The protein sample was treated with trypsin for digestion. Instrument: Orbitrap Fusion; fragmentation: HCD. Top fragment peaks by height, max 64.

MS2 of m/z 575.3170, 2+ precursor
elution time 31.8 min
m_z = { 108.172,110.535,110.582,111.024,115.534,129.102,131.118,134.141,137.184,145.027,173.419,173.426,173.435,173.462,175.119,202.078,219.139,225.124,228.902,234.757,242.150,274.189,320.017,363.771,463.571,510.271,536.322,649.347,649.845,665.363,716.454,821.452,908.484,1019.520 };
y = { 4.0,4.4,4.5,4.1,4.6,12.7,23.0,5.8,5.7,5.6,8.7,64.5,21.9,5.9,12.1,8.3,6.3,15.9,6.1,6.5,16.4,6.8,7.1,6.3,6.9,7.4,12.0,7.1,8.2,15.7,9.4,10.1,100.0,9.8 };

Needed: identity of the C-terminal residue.
R (arginine).

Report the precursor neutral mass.
Mass (neutral) 1148.619 Da, computed as (m/z − 1.00728) × 2.

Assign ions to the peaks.
y1 +R at 175.119 | y2 +V at 274.189 | y4 +YV at 536.322 | y5 +E at 665.363 | y7 +GV at 821.452 | y8 +S at 908.484 | b2 +LQ at 242.150 | y9-17 at 1019.520 | b2-17 at 225.124

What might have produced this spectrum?
LQSGVEYVVR
Certainty: secure

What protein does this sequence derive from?
Titin isoform X1 (ttn.2, A0A1S3PNJ9, Salmo salar), residues 16042 to 16051 (not unique: other genes encoding it, 1).

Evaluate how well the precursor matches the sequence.
The calculated m/z comes out at 575.3168, for an error of +0.4 ppm.

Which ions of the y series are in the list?
y1, y2, y4, y5, y7 and y8.

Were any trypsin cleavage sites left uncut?
Missed cleavages: none.